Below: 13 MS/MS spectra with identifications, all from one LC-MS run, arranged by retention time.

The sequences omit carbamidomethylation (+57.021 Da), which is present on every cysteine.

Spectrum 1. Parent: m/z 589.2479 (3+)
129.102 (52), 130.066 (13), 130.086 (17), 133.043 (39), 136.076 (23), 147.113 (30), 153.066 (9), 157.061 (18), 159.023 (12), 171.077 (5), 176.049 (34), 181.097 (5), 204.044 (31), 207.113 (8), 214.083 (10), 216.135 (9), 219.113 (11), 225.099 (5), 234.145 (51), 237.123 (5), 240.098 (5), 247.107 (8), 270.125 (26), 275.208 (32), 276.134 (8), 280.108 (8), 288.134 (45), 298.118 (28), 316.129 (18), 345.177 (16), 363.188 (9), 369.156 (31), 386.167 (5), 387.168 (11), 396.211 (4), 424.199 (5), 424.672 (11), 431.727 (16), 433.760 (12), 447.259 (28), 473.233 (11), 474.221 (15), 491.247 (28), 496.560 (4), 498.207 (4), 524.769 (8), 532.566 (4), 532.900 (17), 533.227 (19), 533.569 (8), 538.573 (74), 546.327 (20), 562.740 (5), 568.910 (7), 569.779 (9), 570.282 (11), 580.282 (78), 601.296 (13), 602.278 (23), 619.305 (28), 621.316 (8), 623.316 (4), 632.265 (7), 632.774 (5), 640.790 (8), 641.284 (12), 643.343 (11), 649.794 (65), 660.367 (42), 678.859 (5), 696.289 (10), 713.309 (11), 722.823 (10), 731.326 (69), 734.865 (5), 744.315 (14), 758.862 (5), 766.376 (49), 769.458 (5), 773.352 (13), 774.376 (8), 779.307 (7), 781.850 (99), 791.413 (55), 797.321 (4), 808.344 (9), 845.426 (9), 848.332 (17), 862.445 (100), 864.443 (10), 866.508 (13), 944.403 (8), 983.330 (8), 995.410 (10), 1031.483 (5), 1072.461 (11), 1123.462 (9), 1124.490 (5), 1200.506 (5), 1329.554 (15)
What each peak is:
  147.113 y1
  234.145 y2
  363.188 y3
  491.247 y4
  619.305 y5
  766.376 y6
  569.779 y9^2+
  649.794 y10^2+
  731.326 y11^2+
  781.850 y12^2+
  204.044 b1
  129.102 y1-H2O
  130.086 y1-NH3
  216.135 y2-H2O
  345.177 y3-H2O
  473.233 y4-H2O
  474.221 y4-NH3
  237.123 y4-H2O^2+
  601.296 y5-H2O
  602.278 y5-NH3
  640.790 y10-H2O^2+
  641.284 y10-NH3^2+
  983.330 b7-NH3
  176.049 a1
  386.167 internal QQE
  133.043 immonium C(cam)
  136.076 immonium Y
  570.282 y9^2+ isotope
Peptide: [+43.0058]-CTYCRSEFQQESK, probability 99%
Modified residues: carbamylation on the N-terminus; Matched intensity: 41%; Order taken from the database: R5-E7

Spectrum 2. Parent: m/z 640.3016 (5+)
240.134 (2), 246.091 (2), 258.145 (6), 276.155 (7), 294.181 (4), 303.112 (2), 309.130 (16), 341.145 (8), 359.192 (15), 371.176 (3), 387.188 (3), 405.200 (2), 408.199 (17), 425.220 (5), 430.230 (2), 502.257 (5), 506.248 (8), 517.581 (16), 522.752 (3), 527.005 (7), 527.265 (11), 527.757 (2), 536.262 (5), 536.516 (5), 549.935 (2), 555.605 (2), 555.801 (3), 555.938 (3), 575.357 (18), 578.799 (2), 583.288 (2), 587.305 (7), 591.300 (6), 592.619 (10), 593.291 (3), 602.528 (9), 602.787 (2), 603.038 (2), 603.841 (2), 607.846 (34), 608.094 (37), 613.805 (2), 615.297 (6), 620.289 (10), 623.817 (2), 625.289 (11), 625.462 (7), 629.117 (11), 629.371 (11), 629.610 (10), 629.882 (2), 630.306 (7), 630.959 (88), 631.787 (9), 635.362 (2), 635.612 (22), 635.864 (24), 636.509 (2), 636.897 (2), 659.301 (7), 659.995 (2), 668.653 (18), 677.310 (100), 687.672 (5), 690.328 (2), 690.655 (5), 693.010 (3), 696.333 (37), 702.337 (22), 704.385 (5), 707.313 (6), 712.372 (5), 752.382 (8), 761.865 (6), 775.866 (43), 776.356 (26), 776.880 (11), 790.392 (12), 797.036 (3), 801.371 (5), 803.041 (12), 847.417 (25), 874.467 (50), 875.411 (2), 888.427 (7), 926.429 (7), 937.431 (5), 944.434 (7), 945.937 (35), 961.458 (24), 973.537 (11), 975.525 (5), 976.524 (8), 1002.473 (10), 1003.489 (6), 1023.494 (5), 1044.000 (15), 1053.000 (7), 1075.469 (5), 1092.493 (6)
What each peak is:
  276.155 y2
  405.200 y3
  506.248 y4
  620.289 y5
  677.310 y6
  790.392 y7
  847.417 y8
  961.458 y9
  1092.493 y10
  712.372 b6
  425.220 b7^2+
  775.866 b13^2+
  517.581 b13^3+
  549.935 b14^3+
  888.427 b15^2+
  592.619 b15^3+
  945.937 b16^2+
  630.959 b16^3+
  1002.473 b17^2+
  668.653 b17^3+
  1053.000 b18^2+
  702.337 b18^3+
  803.041 b21^3+
  258.145 y2-H2O
  387.188 y3-H2O
  659.301 y6-H2O
  944.434 y9-NH3
  1075.469 y10-NH3
  937.431 b16-NH3^2+
  1044.000 b18-H2O^2+
  636.509 p-H2O^5+
  246.091 internal MN
  303.112 internal MNG
  341.145 internal PQD
Peptide: GRQLQEHAQRCGEPQDLTMNGLGNTEEK picked at isotope +1, probability 90%
Modified residues: only the fixed ones; Matched intensity: 48%; Order taken from the database: G1-E6, A8-E13, E27-K28

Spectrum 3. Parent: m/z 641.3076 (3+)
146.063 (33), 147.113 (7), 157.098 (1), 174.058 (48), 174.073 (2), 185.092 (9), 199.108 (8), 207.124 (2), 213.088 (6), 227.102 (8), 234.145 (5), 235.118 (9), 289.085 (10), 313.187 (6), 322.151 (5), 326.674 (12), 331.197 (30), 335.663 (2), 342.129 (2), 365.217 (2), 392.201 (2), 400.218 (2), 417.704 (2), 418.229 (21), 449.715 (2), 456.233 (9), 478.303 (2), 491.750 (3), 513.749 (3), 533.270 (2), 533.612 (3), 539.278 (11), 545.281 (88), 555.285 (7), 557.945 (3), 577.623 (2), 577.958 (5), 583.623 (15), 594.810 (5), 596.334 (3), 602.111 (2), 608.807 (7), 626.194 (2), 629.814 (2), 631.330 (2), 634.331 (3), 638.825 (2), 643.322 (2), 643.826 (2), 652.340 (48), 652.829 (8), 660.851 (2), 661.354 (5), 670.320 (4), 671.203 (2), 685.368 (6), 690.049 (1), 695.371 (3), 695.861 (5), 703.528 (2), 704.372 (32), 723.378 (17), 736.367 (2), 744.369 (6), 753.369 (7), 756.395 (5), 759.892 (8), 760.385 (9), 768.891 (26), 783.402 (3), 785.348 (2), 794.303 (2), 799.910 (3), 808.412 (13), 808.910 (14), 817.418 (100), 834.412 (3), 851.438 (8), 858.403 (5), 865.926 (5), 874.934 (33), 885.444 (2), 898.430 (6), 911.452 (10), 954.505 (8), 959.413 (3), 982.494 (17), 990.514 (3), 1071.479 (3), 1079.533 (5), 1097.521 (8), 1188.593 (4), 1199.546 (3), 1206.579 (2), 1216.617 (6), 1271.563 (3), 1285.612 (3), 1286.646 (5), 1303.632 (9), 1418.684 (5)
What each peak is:
  147.113 y1
  234.145 y2
  331.197 y3
  418.229 y4
  555.285 y5
  652.340 y6
  326.674 y6^2+
  723.378 y7
  851.438 y8
  596.334 y11^2+
  660.851 y12^2+
  704.372 y13^2+
  768.891 y14^2+
  817.418 y15^2+
  545.281 y15^3+
  874.934 y16^2+
  583.623 y16^3+
  174.058 b1
  289.085 b2
  1071.479 b9
  1199.546 b10
  313.187 y3-H2O
  157.098 y3-H2O^2+
  400.218 y4-H2O
  634.331 y6-H2O
  834.412 y8-NH3
  695.371 y13-H2O^2+
  695.861 y13-NH3^2+
  759.892 y14-H2O^2+
  760.385 y14-NH3^2+
  808.412 y15-H2O^2+
  808.910 y15-NH3^2+
  865.926 y16-H2O^2+
  146.063 a1
  185.092 internal SP
  199.108 internal PE-CO
  207.124 internal PH-CO
  213.088 internal DP
  227.102 internal PE
  235.118 internal PH
  322.151 internal PHS
  342.129 internal DPE
  670.320 internal PESERA
Peptide: [+42.0106]-MDPESERALQAPHSPSK, probability 99%
Modified residues: acetylation on the N-terminus; Matched intensity: 74%; Order taken from the database: R7-L9

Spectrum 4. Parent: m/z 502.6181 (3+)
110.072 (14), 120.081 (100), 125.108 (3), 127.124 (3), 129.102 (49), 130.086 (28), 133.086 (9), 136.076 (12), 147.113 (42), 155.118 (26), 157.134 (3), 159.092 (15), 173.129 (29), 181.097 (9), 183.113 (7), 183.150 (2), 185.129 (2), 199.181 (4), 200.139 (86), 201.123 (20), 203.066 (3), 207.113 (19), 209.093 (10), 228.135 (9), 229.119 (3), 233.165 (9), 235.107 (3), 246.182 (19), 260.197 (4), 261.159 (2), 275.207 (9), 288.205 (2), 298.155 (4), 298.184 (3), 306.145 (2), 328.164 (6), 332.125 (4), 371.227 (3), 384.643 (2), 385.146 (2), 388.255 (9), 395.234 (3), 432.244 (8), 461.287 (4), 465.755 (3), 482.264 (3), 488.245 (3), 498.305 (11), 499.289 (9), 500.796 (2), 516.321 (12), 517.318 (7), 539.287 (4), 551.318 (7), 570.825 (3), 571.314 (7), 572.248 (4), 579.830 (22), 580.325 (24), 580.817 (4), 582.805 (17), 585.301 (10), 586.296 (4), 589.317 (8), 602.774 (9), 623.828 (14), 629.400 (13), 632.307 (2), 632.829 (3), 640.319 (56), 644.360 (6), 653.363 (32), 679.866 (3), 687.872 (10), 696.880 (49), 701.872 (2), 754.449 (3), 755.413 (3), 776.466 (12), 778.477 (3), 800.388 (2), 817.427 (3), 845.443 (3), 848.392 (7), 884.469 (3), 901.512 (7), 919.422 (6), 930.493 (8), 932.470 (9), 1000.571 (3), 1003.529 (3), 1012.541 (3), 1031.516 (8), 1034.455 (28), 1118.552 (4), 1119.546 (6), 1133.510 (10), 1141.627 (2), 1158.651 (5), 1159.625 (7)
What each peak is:
  147.113 y1
  275.207 y2
  461.287 y3
  754.449 y5
  901.512 y6
  500.796 y7^2+
  551.318 y8^2+
  1158.651 y9
  579.830 y9^2+
  653.363 y10^2+
  696.880 y11^2+
  201.123 b2
  129.102 y1-H2O
  130.086 y1-NH3
  1141.627 y9-NH3
  570.825 y9-H2O^2+
  571.314 y9-NH3^2+
  644.360 y10-H2O^2+
  687.872 y11-H2O^2+
  183.113 b2-H2O
  488.245 b5-H2O
  173.129 a2
  306.145 internal FGT
  110.072 immonium H
  120.081 immonium F
  159.092 immonium W
Peptide: LSFGTVFRHWKK, probability 99%
Modified residues: none; Matched intensity: 43%; Order taken from the database: R8-H9

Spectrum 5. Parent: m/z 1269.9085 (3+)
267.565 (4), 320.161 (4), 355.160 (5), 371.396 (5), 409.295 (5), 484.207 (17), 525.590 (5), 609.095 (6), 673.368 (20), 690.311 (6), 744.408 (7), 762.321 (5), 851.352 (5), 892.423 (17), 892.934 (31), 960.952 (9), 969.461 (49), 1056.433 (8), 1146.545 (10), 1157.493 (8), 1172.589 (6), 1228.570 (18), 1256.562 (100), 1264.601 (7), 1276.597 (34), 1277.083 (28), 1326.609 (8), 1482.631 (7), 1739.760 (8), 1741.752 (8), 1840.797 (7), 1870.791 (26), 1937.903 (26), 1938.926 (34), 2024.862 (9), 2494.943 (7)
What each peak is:
  673.368 y6
  744.408 y7
  1146.545 y11
  892.423 y17^2+
  1937.903 y19
  969.461 y19^2+
  1276.597 y24^2+
  1056.433 b9
  1157.493 b10
  1256.562 b11
  1739.760 b15
  1870.791 b16
  2024.862 b18
  960.952 y19-NH3^2+
  1228.570 a11
  355.160 internal PQE
  484.207 internal PQEE
Peptide: [-17.0265]-QSQESRMPETVPQEEMPGPPLNSESGEEAPTGRDK, probability 90%
Modified residues: cyclisation to pyroglutamate on the N-terminus; Matched intensity: 66%; Order taken from the database: Q1-E9, P12-E15, P17-G18, P19-E24, S25-E28, P30-K35

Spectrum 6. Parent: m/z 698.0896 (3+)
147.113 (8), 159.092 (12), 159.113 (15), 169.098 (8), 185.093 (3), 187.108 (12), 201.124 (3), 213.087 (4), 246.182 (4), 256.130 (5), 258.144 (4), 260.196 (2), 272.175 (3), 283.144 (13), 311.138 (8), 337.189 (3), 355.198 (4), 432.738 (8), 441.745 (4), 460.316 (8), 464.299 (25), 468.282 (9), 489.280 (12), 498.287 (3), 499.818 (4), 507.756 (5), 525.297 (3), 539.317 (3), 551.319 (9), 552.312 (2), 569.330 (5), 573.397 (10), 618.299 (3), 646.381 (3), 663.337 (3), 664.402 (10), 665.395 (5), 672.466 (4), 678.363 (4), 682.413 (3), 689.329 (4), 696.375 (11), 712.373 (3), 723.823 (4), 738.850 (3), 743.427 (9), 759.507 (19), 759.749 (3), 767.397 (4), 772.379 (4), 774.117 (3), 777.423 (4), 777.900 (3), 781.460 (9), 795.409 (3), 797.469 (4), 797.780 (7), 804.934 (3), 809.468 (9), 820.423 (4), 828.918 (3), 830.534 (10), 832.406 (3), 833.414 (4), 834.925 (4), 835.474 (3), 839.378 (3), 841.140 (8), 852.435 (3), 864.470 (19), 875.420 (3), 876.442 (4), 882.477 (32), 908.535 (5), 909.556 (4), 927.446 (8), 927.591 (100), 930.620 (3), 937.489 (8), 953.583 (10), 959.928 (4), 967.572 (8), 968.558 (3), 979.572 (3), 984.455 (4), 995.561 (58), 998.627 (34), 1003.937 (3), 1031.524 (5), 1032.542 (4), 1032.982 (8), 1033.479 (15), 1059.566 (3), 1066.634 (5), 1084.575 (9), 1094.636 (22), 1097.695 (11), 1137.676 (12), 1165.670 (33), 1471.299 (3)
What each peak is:
  147.113 y1
  246.182 y2
  460.316 y4
  573.397 y5
  672.466 y6
  759.507 y7
  830.534 y8
  927.591 y9
  464.299 y9^2+
  998.627 y10
  499.818 y10^2+
  1097.695 y11
  953.583 y20^2+
  187.108 b2
  258.144 b3
  882.477 b10
  441.745 b10^2+
  995.561 b11
  498.287 b11^2+
  1094.636 b12
  1165.670 b13
  909.556 y19-NH3^2+
  169.098 b2-H2O
  864.470 b10-H2O
  432.738 b10-H2O^2+
  489.280 b11-H2O^2+
  159.113 a2
  967.572 a11
  1066.634 a12
  1137.676 a13
  256.130 internal PAS
  355.198 internal PASV
  468.282 internal PASVI
  569.330 internal PASVIT
Peptide: SVAAARGPATLVAPASVITIVK, probability 99%
Modified residues: none; Matched intensity: 62%; Order taken from the database: S1-V2, A4-T10, T19-I20

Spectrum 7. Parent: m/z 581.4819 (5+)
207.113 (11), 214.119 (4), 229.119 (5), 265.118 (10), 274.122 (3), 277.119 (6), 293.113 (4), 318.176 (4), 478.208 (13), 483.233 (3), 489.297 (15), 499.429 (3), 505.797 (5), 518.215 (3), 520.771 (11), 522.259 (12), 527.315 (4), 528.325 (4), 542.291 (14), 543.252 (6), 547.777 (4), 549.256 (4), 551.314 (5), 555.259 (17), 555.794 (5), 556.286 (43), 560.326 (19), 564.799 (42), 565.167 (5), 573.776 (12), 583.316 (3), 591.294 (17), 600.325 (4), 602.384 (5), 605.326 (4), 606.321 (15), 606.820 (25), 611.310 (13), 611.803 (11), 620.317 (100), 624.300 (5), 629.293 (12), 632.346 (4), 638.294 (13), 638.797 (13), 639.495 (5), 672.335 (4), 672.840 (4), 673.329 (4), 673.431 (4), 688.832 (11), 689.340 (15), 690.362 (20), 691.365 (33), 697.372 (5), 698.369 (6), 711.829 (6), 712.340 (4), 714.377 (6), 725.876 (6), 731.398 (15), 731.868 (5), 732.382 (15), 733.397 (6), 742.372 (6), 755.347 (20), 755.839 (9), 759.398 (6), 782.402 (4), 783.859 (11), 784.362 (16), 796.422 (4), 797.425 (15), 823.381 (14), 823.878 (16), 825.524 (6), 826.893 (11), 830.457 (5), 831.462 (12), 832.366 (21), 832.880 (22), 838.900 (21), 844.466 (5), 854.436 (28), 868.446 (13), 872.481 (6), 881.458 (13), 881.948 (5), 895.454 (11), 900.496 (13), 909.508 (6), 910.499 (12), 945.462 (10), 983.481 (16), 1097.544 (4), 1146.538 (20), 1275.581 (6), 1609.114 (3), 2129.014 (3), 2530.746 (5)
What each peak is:
  489.297 y3
  691.365 y5
  854.436 y6
  983.481 y7
  1146.538 y8
  573.776 y8^2+
  1275.581 y9
  638.294 y9^2+
  711.829 y10^2+
  755.347 y11^2+
  783.859 y12^2+
  555.259 y13^3+
  543.252 b4
  520.771 b8^2+
  556.286 b9^2+
  620.317 b10^2+
  483.233 y7-H2O^2+
  629.293 y9-H2O^2+
  823.381 y13-H2O^2+
  823.878 y13-NH3^2+
  547.777 b9-NH3^2+
  611.310 b10-H2O^2+
  611.803 b10-NH3^2+
  688.832 b12-NH3^2+
  731.868 b13-H2O^2+
  265.118 internal EY-CO
  277.119 internal FE
  293.113 internal EY
  600.325 internal PRFAQ
  638.797 y9^2+ isotope
  689.340 b12-NH3^2+ isotope
  784.362 y12^2+ isotope
Peptide: EREQPPRFAQPGSFEYEYAMRWK picked at isotope +1, probability 90%
Modified residues: none; Matched intensity: 46%; Order taken from the database: E1-Q4, P5-F8, A19-M20, R21-K23

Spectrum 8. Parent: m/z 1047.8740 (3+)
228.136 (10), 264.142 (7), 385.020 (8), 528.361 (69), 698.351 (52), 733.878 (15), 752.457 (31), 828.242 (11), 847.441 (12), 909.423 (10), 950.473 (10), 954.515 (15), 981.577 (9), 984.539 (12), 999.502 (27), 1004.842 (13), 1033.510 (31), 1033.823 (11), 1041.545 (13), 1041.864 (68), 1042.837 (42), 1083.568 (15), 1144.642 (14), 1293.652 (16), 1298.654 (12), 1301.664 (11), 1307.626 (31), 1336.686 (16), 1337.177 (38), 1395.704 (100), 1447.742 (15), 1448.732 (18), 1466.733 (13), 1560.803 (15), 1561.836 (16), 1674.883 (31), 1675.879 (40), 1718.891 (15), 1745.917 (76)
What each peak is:
  528.361 y4
  752.457 y6
  954.515 y8
  1083.568 y9
  1298.654 y11
  1395.704 y12
  698.351 y12^2+
  1466.733 y13
  733.878 y13^2+
  847.441 y15^2+
  981.577 b9
  1144.642 b10
  1447.742 b13
  1674.883 b15
  1745.917 b16
  1448.732 y13-H2O
  1675.879 y15-H2O
  1301.664 b12-NH3
  1041.545 p-H2O^3+
  1041.864 p-NH3^3+
  228.136 internal LN
Peptide: GAIEVLIREYSSELNAPSQESDSHPRKK picked at isotope +1, probability 90%
Modified residues: none; Matched intensity: 66%; Order taken from the database: G1-E9, S11-E13, L14-N15, S18-Q19, S21-D22, S23-H24, P25-K28

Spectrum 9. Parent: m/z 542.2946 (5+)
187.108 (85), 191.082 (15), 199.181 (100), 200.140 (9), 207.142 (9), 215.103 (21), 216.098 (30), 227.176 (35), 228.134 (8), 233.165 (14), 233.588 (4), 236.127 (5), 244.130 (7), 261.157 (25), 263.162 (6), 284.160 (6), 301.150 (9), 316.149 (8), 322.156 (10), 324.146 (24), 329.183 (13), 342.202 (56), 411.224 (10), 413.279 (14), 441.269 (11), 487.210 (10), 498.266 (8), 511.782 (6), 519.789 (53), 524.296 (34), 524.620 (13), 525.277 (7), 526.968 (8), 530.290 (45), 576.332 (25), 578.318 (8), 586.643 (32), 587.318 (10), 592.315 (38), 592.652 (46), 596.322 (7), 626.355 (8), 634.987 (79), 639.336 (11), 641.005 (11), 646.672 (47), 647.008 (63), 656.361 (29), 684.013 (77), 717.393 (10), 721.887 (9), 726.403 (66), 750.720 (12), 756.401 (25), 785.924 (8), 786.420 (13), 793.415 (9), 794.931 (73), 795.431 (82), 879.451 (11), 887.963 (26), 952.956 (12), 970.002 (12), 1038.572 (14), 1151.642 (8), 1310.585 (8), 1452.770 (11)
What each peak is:
  261.157 y2
  1038.572 y8
  519.789 y8^2+
  1151.642 y9
  576.332 y9^2+
  726.403 y12^2+
  794.931 y13^2+
  530.290 y13^3+
  887.963 y14^2+
  592.315 y14^3+
  646.672 y15^3+
  227.176 b2
  342.202 b3
  441.269 b4
  656.361 b6
  244.130 y2-NH3
  717.393 y12-H2O^2+
  785.924 y13-H2O^2+
  786.420 y13-NH3^2+
  879.451 y14-NH3^2+
  639.336 b6-NH3
  199.181 a2
  413.279 a4
  187.108 internal DV-CO
  200.140 internal NI-CO
  215.103 internal DV
  216.098 internal TN
  228.134 internal NI
  301.150 internal SNV
  316.149 internal DVT
  324.146 internal WH
  329.183 internal TNI
  487.210 internal YWH
  592.652 y14^3+ isotope
  647.008 y15^3+ isotope
  795.431 y13^2+ isotope
Peptide: LIDVTNIYWHSNVIIERIEHNK picked at isotope +1, probability 90%
Modified residues: none; Matched intensity: 70%; Order taken from the database: T5-N6, S11-V13, I15-H20, N21-K22

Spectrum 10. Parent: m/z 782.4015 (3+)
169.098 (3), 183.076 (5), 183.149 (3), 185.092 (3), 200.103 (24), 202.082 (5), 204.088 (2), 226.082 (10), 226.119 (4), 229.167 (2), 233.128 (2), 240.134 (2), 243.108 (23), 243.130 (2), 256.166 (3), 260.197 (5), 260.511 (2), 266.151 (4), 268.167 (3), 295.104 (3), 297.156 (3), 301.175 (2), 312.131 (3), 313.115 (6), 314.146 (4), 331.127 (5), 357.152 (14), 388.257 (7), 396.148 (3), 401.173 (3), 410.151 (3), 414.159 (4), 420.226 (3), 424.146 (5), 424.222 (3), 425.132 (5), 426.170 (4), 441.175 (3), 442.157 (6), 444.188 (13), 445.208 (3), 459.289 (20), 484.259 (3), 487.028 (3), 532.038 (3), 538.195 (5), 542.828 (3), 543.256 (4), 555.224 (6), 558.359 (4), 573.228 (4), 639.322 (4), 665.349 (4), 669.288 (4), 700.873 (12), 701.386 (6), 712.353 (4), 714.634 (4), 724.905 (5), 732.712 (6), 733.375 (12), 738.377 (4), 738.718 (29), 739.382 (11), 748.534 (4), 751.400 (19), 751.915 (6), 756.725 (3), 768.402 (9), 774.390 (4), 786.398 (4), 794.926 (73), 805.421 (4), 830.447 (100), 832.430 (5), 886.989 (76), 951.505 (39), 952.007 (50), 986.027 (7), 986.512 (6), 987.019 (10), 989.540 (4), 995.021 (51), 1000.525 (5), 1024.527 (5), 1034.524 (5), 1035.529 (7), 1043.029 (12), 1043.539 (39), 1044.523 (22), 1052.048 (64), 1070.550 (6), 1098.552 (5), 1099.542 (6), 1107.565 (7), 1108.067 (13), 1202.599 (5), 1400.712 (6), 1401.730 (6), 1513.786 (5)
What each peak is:
  260.197 y2
  388.257 y3
  459.289 y4
  558.359 y5
  542.828 y9^2+
  751.400 y13^2+
  794.926 y14^2+
  830.447 y15^2+
  886.989 y16^2+
  951.505 y17^2+
  995.021 y18^2+
  1052.048 y19^2+
  243.108 b2
  357.152 b3
  444.188 b4
  573.228 b5
  986.027 y18-H2O^2+
  986.512 y18-NH3^2+
  1043.029 y19-H2O^2+
  1043.539 y19-NH3^2+
  1107.565 y20-NH3^2+
  226.082 b2-NH3
  426.170 b4-H2O
  555.224 b5-H2O
  669.288 b6-NH3
  200.103 internal AQ
  202.082 internal NS
  313.115 internal NSE-H2O
  331.127 internal NSE
  952.007 y17^2+ isotope
  987.019 y18-NH3^2+ isotope
  1108.067 y20-NH3^2+ isotope
Peptide: [+43.0058]-AQNSELASTANMLREQVAQLK, probability 99%
Modified residues: carbamylation on the N-terminus; Matched intensity: 68%; Order taken from the database: A1-Q2, T9-M12, L13-Q16, L20-K21

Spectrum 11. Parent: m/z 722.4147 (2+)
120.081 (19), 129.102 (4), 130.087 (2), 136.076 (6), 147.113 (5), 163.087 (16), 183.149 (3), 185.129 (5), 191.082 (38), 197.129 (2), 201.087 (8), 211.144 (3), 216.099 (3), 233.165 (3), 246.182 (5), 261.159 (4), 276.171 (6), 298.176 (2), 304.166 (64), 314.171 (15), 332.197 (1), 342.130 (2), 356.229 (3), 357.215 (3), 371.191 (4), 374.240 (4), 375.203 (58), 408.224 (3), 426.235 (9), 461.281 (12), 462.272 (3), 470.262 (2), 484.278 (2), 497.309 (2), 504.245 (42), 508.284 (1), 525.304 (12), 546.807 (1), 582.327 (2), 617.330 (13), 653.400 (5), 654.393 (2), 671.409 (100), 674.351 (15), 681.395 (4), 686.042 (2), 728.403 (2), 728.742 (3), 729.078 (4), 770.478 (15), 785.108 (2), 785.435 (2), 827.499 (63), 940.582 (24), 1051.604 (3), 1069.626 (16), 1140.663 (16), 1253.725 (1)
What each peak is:
  147.113 y1
  246.182 y2
  374.240 y3
  671.409 y6
  770.478 y7
  827.499 y8
  940.582 y9
  1069.626 y10
  1140.663 y11
  191.082 b1
  304.166 b2
  375.203 b3
  504.245 b4
  617.330 b5
  674.351 b6
  129.102 y1-H2O
  130.087 y1-NH3
  356.229 y3-H2O
  357.215 y3-NH3
  653.400 y6-H2O
  163.087 a1
  276.171 a2
  183.149 internal PL-CO
  185.129 internal IA
  197.129 internal VP
  201.087 internal AE
  211.144 internal PL
  216.099 internal SQ
  298.176 internal PLS
  314.171 internal IAE
  371.191 internal AELG
  426.235 internal PLSQ
  525.304 internal PLSQV
  120.081 immonium F
Peptide: [+43.0058]-FIAELGVPLSQVK, probability 99%
Modified residues: carbamylation on the N-terminus; Matched intensity: 90%; Order taken from the database: P8-S10

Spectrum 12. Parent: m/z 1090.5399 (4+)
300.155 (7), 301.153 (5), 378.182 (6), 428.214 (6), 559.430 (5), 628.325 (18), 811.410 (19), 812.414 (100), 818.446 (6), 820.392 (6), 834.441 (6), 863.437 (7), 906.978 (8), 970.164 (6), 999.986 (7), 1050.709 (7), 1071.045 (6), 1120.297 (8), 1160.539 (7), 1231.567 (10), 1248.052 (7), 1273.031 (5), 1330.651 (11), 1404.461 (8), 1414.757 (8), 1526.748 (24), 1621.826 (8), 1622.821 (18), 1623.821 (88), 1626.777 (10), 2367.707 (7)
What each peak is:
  378.182 y3
  628.325 y5
  301.153 y7^3+
  1160.539 y9
  1231.567 y10
  1330.651 y11
  1623.821 y14
  812.414 y14^2+
  300.155 b3
  428.214 b4
  999.986 y17-NH3^2+
Peptide: DLAQTSYFMATNSLHLTTFSLQYTPPVVACVCIHLACK picked at isotope +1, probability 85%
Modified residues: only the fixed ones; Matched intensity: 60%; Order taken from the database: D1-A3, T5-T24, P25-V27, C30-V31, C32-I33, H34-L35, A36-K38

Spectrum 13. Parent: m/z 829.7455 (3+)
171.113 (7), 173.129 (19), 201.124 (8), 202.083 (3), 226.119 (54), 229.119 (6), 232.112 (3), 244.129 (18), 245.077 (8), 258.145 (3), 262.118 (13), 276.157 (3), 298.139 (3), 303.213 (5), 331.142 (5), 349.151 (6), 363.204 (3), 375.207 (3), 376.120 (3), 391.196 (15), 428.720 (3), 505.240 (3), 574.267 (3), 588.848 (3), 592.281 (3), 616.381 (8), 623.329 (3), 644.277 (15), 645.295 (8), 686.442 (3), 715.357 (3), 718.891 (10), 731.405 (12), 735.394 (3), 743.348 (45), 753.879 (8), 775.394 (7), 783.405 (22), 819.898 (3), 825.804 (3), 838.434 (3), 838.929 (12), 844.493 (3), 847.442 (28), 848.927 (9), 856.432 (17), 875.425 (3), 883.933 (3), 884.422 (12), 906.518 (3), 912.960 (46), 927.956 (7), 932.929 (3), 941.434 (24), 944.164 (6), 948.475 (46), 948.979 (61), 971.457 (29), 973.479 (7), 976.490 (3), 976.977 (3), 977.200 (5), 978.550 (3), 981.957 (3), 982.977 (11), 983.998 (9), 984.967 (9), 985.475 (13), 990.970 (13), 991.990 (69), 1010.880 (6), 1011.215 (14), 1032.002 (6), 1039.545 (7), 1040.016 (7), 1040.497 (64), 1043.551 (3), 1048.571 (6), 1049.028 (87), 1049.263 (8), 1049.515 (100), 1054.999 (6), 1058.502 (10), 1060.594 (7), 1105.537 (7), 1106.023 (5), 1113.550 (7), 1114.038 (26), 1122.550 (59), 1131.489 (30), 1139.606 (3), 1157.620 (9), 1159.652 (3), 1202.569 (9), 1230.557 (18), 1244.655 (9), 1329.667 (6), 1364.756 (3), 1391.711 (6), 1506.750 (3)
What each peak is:
  303.213 y2
  686.442 y5
  588.848 y9^2+
  718.891 y11^2+
  783.405 y12^2+
  847.442 y13^2+
  912.960 y14^2+
  948.475 y15^2+
  991.990 y16^2+
  1049.028 y17^2+
  1122.550 y18^2+
  244.129 b2
  391.196 b3
  505.240 b4
  592.281 b5
  1060.594 y8-NH3
  1159.652 y9-NH3
  838.434 y13-H2O^2+
  838.929 y13-NH3^2+
  982.977 y16-H2O^2+
  1040.016 y17-H2O^2+
  1040.497 y17-NH3^2+
  1113.550 y18-H2O^2+
  1114.038 y18-NH3^2+
  226.119 b2-H2O
  574.267 b5-H2O
  645.295 b6-H2O
  363.204 a3
  201.124 internal EV-CO
  202.083 internal NS
  229.119 internal EV
  262.118 internal FN
  331.142 internal AMQ
  349.151 internal FNS
  948.979 y15^2+ isotope
Peptide: [+43.0058]-SIFNSAMQEMEVYVENIRRK, probability 99%
Modified residues: carbamylation on the N-terminus; Matched intensity: 54%; Order taken from the database: S1-I2, M10-E11, V12-E15, N16-R18, R19-K20

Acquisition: The sample comes from Homo sapiens. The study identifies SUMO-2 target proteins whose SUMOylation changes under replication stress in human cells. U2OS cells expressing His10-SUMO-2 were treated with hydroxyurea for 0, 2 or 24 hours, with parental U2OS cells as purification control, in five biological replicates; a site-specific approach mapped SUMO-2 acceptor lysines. Recorded for this sample: strain: U2OS; treatment: hydroxyurea; time: 2 h; extract: His10-SUMO-2 conjugate purification (denaturing). Digestion was done with trypsin. Fragment ions were generated by HCD.